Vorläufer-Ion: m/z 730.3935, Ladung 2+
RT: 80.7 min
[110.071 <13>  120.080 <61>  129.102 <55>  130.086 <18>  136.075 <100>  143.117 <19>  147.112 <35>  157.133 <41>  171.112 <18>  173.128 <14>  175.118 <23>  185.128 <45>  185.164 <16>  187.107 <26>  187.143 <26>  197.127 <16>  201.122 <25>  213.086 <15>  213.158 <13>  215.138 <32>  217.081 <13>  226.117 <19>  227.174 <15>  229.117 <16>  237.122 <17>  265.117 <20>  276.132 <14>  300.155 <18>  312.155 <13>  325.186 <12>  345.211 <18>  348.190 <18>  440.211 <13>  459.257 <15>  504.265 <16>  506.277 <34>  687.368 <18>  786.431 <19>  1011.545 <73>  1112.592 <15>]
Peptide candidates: {"ALYTPQVDINPTK": "very high"}
Mods: none; Formula: C66H106N16O21; Mass error: +0.4 ppm; Intensity explained: 62%; Bond coverage: 8 of 12; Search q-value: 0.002; Specificity: one end was not made by the enzyme
Peaks accounted for: imm. Y (136.075), y9 (1011.545), y1-H2O (129.102), b2 (185.128), a2 (157.133), y1 (147.112), y9²⁺ (506.277), int. DI-CO (201.122), int. YT (265.117), int. PQ (226.117), y7 (786.431), y6 (687.368), y3 (345.211), b3 (348.190), y1-NH3 (130.086), int. YT-CO (237.122), int. DI (229.117), y10 (1112.592), y4 (459.257), int. PQVD (440.211), int. PQV (325.186)

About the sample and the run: The protease used was trypsin. Recorded with HCD fragmentation (instrument: Q Exactive Plus).